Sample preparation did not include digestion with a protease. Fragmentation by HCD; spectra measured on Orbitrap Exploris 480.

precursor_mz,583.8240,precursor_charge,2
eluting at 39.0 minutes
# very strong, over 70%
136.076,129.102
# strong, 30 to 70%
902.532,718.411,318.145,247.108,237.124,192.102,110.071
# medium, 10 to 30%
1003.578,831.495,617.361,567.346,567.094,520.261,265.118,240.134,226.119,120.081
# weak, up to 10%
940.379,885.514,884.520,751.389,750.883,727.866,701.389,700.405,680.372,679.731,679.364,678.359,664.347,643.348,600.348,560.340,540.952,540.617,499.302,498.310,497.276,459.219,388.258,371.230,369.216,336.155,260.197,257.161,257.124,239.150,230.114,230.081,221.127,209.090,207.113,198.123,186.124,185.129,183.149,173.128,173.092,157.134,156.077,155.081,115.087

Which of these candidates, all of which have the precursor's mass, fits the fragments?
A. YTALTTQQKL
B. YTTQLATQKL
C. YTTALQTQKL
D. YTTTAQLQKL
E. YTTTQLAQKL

Final answer: A, YTALTTQQKL. In terms of matched b and y ions, the counts are 9 for A, 7 for B, 7 for C, 5 for D and 5 for E.

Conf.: 99%
Ions assigned:
- 260.197: y2
- 388.258: y3
- 617.361: y5
- 718.411: y6
- 831.495: y7
- 902.532: y8
- 1003.578: y9
- 265.118: b2
- 336.155: b3
- 371.230: y3-NH3
- 700.405: y6-H2O
- 701.389: y6-NH3
- 884.520: y8-H2O
- 885.514: y8-NH3
- 247.108: b2-H2O
- 318.145: b3-H2O
- 237.124: a2
- 155.081: internal TA-H2O
- 157.134: internal AL-CO
- 173.092: internal TA
- 185.129: internal AL
- 230.114: internal TQ
- 257.124: internal QQ
- 257.161: internal QK
- 459.219: internal TTQQ
- 136.076: Imm-Y